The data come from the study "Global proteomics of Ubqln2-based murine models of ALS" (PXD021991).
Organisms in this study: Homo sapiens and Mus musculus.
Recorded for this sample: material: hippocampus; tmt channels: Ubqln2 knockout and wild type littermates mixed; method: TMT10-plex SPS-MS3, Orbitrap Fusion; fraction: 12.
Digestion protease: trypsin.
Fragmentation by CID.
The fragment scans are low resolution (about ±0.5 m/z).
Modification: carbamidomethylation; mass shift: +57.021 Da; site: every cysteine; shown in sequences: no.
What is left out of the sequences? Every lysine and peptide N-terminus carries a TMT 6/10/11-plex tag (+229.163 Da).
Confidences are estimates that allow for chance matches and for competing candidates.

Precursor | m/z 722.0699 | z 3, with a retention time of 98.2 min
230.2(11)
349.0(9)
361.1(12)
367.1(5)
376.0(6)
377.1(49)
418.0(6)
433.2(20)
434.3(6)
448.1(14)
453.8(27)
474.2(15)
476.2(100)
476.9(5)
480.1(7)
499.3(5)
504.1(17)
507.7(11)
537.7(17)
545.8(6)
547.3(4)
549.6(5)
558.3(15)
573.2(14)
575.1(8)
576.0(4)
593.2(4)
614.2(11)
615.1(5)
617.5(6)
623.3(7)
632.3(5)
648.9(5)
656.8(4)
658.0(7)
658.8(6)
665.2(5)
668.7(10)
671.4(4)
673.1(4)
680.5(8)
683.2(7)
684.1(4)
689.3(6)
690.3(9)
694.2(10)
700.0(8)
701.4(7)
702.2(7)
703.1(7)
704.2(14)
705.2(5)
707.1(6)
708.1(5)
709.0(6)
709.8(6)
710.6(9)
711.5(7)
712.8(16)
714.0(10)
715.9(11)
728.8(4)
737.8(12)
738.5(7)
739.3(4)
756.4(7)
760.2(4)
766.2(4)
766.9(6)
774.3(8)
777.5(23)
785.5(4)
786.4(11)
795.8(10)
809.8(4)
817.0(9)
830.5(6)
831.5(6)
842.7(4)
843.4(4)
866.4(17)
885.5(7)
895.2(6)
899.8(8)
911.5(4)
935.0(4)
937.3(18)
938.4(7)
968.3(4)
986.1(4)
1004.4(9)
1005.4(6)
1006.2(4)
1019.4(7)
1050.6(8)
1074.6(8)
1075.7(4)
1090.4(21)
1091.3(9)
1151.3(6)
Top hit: HIIQNALAHCCLAGK
Probability correct: 99%
Alternatives: n/a
Modified residues: only the fixed ones; Error: +3.1 ppm; Backbone bonds with an ion: 14 of 14
Annotated peaks:
ion	m/z
b(4)(2+)	361.1
b(1)	367.1
y(1)	376.0
y(2)	433.2
y(2) M+1	434.3
b(6)(2+)	453.8
b(2)	480.1
y(3)	504.1
y(7)(2+)	537.7
y(8)(2+)	573.2
b(3)	593.2
b(9)(2+)	614.2
y(10)(2+)	665.2
b(10)(2+)	694.2
b(11)(2+)	774.3
y(12)(2+)	786.4
b(13)(2+)	866.4
y(14)(2+)	899.8
y(6)	937.3
y(6) M+1	938.4
b(7)	1019.4
b(8)	1090.4
b(8) M+1	1091.3